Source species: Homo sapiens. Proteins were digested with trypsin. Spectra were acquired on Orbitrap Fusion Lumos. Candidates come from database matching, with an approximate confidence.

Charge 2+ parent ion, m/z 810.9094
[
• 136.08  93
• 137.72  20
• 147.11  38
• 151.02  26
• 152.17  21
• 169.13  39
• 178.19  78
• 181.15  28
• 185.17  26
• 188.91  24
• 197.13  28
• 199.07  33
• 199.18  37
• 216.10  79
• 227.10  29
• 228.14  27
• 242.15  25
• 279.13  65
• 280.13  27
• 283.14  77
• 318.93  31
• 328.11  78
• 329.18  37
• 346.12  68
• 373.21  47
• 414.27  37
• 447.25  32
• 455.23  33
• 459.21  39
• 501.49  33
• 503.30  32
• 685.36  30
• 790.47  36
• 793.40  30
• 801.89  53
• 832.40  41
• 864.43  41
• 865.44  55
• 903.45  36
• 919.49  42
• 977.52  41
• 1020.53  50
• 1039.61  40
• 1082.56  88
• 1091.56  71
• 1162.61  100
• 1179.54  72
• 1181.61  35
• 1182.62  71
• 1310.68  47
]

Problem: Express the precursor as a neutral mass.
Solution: Neutral mass: 1619.804 Da; formula: (m/z − 1.00728) × 2.

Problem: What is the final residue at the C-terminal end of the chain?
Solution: Lysine, K.

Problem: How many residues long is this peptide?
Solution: Peptide length = 15 residues.

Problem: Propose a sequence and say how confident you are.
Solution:
#1 DTELAATMVELGKDK (prob. 0.99)

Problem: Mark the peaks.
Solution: 147.11 = y1 +K; 447.25 = y4 +GKD; 919.49 = y8; 1020.53 = y9 +T; 1091.56 = y10 +A; 1162.61 = y11 +A; 346.12 = b3 +DTE; 459.21 = b4 +L; 373.21 = y3-NH3; 199.07 = b2-H2O; 328.11 = b3-H2O; 801.89 = parent-H2O^2

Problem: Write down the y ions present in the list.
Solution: y1, y4, y8, y9, y10 and y11.